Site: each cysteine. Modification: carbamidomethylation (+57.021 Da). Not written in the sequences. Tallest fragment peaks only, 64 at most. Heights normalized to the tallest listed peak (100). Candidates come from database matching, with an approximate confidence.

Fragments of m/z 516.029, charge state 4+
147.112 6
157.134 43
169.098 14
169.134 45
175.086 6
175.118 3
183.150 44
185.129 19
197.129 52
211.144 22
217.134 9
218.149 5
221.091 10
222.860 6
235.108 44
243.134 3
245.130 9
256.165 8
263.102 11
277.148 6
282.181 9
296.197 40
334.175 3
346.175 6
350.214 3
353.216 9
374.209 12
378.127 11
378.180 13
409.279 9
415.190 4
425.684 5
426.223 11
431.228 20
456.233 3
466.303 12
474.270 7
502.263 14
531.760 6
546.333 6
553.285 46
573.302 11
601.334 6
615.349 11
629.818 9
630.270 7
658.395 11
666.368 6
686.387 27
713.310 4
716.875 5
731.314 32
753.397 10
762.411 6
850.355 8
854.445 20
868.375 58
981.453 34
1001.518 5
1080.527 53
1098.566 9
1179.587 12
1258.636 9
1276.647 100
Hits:
1. AIAPIYGVPVVLHTDHCAK, 99%
PTMs: only the fixed ones
Formula: C94H149N25O25S
Intensity explained: 74%
Bonds covered: 16 of 18
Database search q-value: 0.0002
Protein match: Fructose-bisphosphate aldolase (BJF96_g46, A0A2J8D910)
Measured neutral mass: 2060.087 Da
Residues the ladder does not order: A1-I2, D15-H16
Marked peaks: {"1276.647": "y(11)+", "868.375": "y(7)+", "1080.527": "y(9)+", "197.129": "int(VP)", "169.134": "int(VP-CO)", "183.150": "int(PI-CO)", "157.134": "a(2)+", "296.197": "int(VPV)", "981.453": "y(8)+", "731.314": "y(6)+", "686.387": "b(7)+", "211.144": "int(PI)", "431.228": "int(PIYG)", "185.129": "b(2)+", "169.098": "int(AP)", "378.180": "y(3)+", "466.303": "b(5)+", "1179.587": "y(10)+", "374.209": "int(PIY)", "658.395": "a(7)+", "426.223": "y(11)+++", "221.091": "int(YG)", "353.216": "b(4)+", "409.279": "int(PVVL)", "282.181": "int(IAP)", "629.818": "y(11)-H2O++", "1258.636": "y(11)-H2O+", "850.355": "y(7)-H2O+", "256.165": "b(3)+", "630.270": "y(5)+", "531.760": "y(9)-H2O++", "147.112": "y(1)+", "716.875": "y(13)++", "218.149": "y(2)+", "425.684": "y(7)-H2O++", "713.310": "y(6)-H2O+", "334.175": "int(IYG)"}

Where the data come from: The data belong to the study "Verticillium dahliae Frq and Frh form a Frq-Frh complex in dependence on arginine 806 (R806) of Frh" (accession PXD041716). Species sampled: Verticillium dahliae JR2. The sample: strain: JR2; material: mycelium; medium: simulated xylem medium; time: 2 days; extract: GFP pull-down eluate. Proteins were proteolysed with trypsin. The data come from Q Exactive HF. Peaks come from MaxQuant's processed lists, in which most multiply charged fragments are given as 1+.